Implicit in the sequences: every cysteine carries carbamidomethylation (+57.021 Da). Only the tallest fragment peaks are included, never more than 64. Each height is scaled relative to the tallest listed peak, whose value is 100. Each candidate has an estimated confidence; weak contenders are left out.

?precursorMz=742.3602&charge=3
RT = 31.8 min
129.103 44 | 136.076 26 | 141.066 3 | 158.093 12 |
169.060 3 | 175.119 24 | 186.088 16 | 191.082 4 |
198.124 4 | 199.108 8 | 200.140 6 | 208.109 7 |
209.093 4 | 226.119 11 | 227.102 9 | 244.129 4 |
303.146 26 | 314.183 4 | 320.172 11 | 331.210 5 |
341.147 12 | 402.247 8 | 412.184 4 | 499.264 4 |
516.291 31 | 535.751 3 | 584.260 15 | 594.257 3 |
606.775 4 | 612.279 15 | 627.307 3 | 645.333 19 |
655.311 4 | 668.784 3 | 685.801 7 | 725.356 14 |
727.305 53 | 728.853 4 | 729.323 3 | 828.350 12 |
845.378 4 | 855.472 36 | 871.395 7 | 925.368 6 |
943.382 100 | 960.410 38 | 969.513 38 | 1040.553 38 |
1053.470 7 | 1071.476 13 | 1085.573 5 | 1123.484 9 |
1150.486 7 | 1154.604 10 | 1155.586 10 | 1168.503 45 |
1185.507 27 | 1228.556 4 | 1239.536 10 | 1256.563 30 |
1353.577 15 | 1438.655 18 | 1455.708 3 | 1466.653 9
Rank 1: YRYEDTDKNANLPENAGVR
Match confidence: secure
Mods: none; Chemical formula: C94H145N29O34; Calculated monoisotopic mass: 2224.0509 Da; Error: +3.5 ppm; Matched intensity: 75%; Backbone bonds with an ion: 14 of 18; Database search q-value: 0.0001; From protein: Dipeptidase (HMPREF9195_00559, A0AA87NTU3); Residues: 303-321
Fragment annotation: Y immonium (136.08), y1-NH3 (158.09), y1 (175.12), internal NA (186.09), internal PE-CO (199.11), internal PE-H2O (209.09), internal PE (227.10), internal DK (244.13), b2-NH3 (303.15), y3-NH3 (314.18), b2 (320.17), y3 (331.21), internal PEN (341.15), y4 (402.25), internal PENA (412.18), y5-NH3 (499.26), y5 (516.29), b9-H2O^2 (584.26), b4 (612.28), y6 (645.33), b11^2 (685.80), y7-NH3 (725.36), b5 (727.31), b6 (828.35), y8 (855.47), b7-H2O (925.37), b7 (943.38), y9 (969.51), y10 (1040.55), b8-H2O (1053.47), b8 (1071.48), y11 (1154.60), b9-NH3 (1168.50), a10 (1228.56), b10-NH3 (1239.54), b10 (1256.56), b11-NH3 (1353.58), b12-NH3 (1466.65)

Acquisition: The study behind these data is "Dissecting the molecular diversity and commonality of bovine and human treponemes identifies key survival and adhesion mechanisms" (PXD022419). Recorded for this sample: organism: Treponema sp. T19; material: cell pellet. Protein cleavage by trypsin. The experiment used Q Exactive as its mass spectrometer.